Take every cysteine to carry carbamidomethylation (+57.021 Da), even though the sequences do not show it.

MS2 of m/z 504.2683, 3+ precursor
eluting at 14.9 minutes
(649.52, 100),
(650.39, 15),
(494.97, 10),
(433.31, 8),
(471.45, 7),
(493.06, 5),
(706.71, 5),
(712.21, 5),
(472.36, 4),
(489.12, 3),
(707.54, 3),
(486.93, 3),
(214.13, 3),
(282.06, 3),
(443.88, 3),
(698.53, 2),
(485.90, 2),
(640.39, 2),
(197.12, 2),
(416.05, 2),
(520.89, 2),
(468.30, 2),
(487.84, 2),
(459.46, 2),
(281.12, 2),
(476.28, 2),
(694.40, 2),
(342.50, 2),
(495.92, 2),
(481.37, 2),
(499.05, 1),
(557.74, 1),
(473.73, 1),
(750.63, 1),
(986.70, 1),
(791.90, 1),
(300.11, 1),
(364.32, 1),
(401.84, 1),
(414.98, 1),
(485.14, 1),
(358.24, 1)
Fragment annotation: y8 2+ (493.06) | y11 2+ (649.52) | y11 3+ (433.31) | y12 2+ (706.71) | y12 3+ (471.45) | b2 (214.13)
Top hit: VNPSKYKYETGPK
Confidence in the match: confident, 98%
Monoisotopic mass: 1509.7827 Da; Error: +0.2 ppm; Cleavages seen: 3 of 12; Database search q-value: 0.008; From protein: Lipoteichoic acid synthase (ltaS, Q99VQ4); Species: Staphylococcus aureus; Residues the ladder does not order: P3-K5, Y6-K13

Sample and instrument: Sample species: Staphylococcus aureus. Sample details: genotype: srtA deletion; treatment: albumin bait; extract: albumin pull-down. Digestion protease: trypsin. Fragment spectra were generated by CID and measured on LTQ Orbitrap Elite. Fragment tolerance: 0.5 m/z.